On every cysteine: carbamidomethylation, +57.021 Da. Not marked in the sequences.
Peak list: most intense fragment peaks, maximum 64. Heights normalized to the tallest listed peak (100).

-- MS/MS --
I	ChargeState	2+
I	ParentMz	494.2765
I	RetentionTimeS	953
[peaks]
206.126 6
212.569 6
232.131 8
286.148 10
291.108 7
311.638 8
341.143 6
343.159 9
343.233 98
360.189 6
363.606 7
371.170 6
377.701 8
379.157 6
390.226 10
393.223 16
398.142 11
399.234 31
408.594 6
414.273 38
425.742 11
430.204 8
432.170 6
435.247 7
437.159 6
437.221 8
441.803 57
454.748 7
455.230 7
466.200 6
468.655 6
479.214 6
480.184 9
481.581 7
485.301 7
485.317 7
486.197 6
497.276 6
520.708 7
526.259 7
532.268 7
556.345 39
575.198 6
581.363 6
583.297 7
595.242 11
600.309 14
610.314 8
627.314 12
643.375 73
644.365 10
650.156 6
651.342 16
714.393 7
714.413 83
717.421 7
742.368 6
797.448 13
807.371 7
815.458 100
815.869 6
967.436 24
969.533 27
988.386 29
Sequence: TATASAAAPVK
Estimated probability: 99%
Other candidates: none in contention
Modified residues: none; Elemental formula: C42H74N12O15; Precursor mass error: -1.2 ppm; Matched intensity: 49%; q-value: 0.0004; Taxon: Caulobacter vibrioides; Measured neutral mass: 986.538 Da; Peptide ends: one end was not made by the enzyme; Order not shown by the fragments: T1-A2, V10-K11
Fragment annotation: y9 (815.46) | y3 (343.23) | y8 (714.41) | y7 (643.38) | y6 (556.35) | y4 (414.27) | y9-H2O++ (399.23) | y9-H2O (797.45) | b8-H2O (627.31) | y5 (485.30) | b9 (742.37)

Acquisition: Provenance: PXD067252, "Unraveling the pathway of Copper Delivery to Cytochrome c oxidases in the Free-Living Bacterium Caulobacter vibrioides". Species sampled: Caulobacter vibrioides NA1000. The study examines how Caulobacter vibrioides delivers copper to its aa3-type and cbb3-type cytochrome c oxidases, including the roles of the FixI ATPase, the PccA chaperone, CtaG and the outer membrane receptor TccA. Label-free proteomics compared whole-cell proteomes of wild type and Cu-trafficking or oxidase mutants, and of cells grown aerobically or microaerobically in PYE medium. Conditions of this sample: strain: NA1000; material: whole cells. Digestion protease: trypsin. Source instrument: timsTOF Pro.